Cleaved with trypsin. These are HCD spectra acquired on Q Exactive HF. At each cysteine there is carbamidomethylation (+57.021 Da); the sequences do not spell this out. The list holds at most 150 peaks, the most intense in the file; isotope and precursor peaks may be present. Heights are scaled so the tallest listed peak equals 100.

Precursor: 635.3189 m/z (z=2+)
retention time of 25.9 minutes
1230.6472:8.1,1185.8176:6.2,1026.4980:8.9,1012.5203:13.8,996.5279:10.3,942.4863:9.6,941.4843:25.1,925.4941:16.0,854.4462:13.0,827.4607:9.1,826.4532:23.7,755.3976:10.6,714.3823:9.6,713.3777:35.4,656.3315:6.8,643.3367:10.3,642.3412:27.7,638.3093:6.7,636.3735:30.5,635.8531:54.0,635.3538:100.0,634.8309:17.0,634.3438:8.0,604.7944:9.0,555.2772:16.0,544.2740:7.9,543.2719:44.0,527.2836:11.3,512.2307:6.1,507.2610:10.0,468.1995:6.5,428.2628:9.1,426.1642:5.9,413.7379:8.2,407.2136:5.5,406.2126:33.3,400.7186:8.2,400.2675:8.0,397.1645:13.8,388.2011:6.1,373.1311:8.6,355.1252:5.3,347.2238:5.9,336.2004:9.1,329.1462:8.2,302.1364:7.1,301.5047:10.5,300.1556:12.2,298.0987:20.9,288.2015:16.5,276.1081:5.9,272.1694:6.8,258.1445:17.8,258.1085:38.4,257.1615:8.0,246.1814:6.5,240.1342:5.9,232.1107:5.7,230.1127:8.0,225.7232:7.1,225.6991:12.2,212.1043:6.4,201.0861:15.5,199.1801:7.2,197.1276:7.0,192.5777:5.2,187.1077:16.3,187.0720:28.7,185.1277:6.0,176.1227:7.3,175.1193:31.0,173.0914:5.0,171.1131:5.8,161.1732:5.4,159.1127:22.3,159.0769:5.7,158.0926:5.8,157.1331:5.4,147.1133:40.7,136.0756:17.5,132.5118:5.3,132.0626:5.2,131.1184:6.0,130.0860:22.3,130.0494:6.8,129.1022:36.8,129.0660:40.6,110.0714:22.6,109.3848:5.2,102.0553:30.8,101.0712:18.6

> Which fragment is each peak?
y1 +K = 147.1133, y2 +V = 246.1814, y3 +C = 406.2126, y4 +H = 543.2719, y5 +V = 642.3412, y6 +A = 713.3777, y7^2+ +L = 413.7379, y8 +D = 941.4843, y9 +A = 1012.5203, b2 +AG = 129.0660, b3 +E = 258.1085, b4 +A = 329.1462, y1-18 = 129.1022, y1-17 = 130.0860, y3-18 = 388.2011, b5-18 = 426.1642, a2 = 101.0712, a3 = 230.1127, int ADL = 300.1556, int VHC = 397.1645, int AVHC = 468.1995, Imm-E = 102.0553, Imm-H = 110.0714, y3 M+1 = 407.2136, y4 M+1 = 544.2740, y6 M+1 = 714.3823, y8 M+1 = 942.4863

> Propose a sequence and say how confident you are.
AGEADLAVHCVK, probability 99%

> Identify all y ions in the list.
y1, y2, y3, y4, y5, y6, y7, y8 and y9.